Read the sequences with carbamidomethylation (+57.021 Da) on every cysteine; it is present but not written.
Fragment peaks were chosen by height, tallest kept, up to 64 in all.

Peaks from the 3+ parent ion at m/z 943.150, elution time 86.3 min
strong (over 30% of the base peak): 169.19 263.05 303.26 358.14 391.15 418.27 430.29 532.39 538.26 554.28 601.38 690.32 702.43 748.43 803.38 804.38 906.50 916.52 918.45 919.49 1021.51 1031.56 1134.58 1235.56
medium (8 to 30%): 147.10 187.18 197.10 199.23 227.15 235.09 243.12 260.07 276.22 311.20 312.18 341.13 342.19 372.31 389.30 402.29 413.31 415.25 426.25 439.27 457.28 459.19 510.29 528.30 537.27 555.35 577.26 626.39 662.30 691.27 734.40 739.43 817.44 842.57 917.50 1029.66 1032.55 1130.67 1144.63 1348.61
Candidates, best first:
1. M(+15.99)KDDAIIILDPVNQDVITDGLNN(+0.98)GVK: 98%
Mods: oxidation on M1 and deamidation on N23
Elemental formula: C121H203N31O44S
Calculated monoisotopic mass: 2826.4321 Da
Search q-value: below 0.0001
Measured neutral mass: 2826.428 Da
Matched peaks:
- 147.10: y1
- 276.22: b2
- 303.26: y3
- 391.15: b3
- 402.29: b7 2+
- 418.27: y4
- 532.39: y5
- 577.26: b5
- 662.30: a6
- 690.32: b6
- 691.27: b6 isotope
- 702.43: y7
- 803.38: b7
- 804.38: b7 isotope
- 817.44: y8
- 842.57: y16 2+
- 916.52: b8
- 917.50: b8 isotope
- 918.45: y9
- 919.49: y9 isotope
- 1029.66: b9
- 1031.56: y10
- 1032.55: y10 isotope
- 1130.67: y11
- 1144.63: b10

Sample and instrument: Recorded for this sample: organism: Salmonella enterica serovar Typhimurium; material: cells; medium: M9CA medium with glucose. Protein digestion was performed with trypsin. Instrument for these spectra: Orbitrap Fusion Lumos. Fragment tolerance: 0.5 m/z.